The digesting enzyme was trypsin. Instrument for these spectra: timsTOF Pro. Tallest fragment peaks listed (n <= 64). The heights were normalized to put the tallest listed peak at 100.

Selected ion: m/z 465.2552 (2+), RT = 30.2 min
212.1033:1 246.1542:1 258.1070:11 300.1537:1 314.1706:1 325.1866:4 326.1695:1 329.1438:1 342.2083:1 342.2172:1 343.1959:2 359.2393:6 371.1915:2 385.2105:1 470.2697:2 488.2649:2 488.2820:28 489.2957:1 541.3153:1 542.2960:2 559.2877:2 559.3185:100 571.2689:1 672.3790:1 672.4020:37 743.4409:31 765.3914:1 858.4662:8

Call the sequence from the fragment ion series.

The precursor at m/z 465.2552, charge 2+, has a neutral mass of 928.496 Da.

We read the y series from the C-terminus, starting from water plus a proton (19.018):
y2 246.1542: +227.1364 = a gap (could be A + R, or L/I + N, or Q + V, in either order)
y3 359.2393: +113.0851 = L/I
y4 488.2820: +129.0427 = E
y5 559.3185: +71.0365 = A
y6 672.4020: +113.0835 = L/I
y7 743.4409: +71.0389 = A
y8 858.4662: +115.0253 = D
Whole peptide (MH+) minus the last y ion: 71.04 = A

The b ions, taken from the N-terminus, build up from a proton (1.007):
b? 258.1070: +257.0997 = a gap (could be A + W, or C(+57.02) + P, or E + Q, in either order)
b? 371.1915: +113.0845 = L/I
b? 571.2689: +200.0774 = a gap (could be A + E, in either order)
Gap between the last b ion and the whole peptide (MH+, less water): 340.22 = a gap (residues unknown)

Combined: ADALAEL[gap 227.1364]. These steps give only the mass of each gap. Read L as L or I.

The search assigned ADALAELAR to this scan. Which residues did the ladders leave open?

- AR: calculated 227.138, observed 227.1364
Total: 928.498 Da calculated, 928.496 Da from the precursor.

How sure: 99%
Marked peaks: {"y2+": 246.1542, "y3+": 359.2393, "y4+": 488.2820, "y5+": 559.3185, "y6+": 672.4020, "y7+": 743.4409, "y8+": 858.4662, "b3+": 258.1070, "b4+": 371.1915, "b6+": 571.2689, "y4-H2O+": 470.2697, "y5-NH3+": 542.2960, "a4+": 343.1959, "DAL internal": 300.1537, "LAE internal": 314.1706, "ALAE internal": 385.2105}